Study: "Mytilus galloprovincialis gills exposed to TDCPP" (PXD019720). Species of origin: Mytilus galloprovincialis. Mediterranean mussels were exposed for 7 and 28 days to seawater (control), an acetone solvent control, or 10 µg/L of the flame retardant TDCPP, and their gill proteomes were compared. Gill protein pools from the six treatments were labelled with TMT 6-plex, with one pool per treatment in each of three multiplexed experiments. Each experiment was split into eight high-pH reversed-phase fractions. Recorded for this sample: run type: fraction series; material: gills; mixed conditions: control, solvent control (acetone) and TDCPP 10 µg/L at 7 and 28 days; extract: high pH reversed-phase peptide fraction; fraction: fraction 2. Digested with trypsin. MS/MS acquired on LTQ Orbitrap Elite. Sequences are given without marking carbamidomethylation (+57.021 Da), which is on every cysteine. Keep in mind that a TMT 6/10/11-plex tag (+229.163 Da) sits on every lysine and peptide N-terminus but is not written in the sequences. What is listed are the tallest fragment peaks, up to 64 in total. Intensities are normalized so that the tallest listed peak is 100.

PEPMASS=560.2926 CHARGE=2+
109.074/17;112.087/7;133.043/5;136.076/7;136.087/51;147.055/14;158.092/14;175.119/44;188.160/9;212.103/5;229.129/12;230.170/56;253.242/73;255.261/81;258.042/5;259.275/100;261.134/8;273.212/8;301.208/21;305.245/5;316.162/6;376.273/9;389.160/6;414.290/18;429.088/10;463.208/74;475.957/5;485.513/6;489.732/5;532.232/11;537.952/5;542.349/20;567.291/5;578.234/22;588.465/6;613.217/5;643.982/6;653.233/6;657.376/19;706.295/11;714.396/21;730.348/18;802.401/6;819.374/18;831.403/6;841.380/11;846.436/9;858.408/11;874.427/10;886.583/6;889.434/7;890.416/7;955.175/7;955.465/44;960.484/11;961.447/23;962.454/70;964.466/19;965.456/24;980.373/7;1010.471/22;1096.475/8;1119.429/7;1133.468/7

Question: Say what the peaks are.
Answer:
* 175.119 = y1
* 463.208 = y4
* 578.234 = y5
* 706.295 = y6
* 819.374 = y7
* 301.208 = b1
* 414.290 = b2
* 542.349 = b3
* 657.376 = b4
* 714.396 = b5
* 874.427 = b6
* 158.092 = y1-NH3
* 229.129 = y2-NH3
* 389.160 = y3-NH3
* 273.212 = a1
* 846.436 = a6
* 112.087 = immonium R-NH3
* 133.043 = immonium C(cam)
* 230.170 = tag ion

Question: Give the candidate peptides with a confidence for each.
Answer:
1) ALQN(+0.98)GCAR | very strong, 99%

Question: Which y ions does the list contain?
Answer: y1, y4, y5, y6 and y7.

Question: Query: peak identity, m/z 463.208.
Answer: The peak at m/z 463.208 is y4: the last 4 residues (GCAR), charge 1+.

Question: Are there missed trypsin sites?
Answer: None were missed.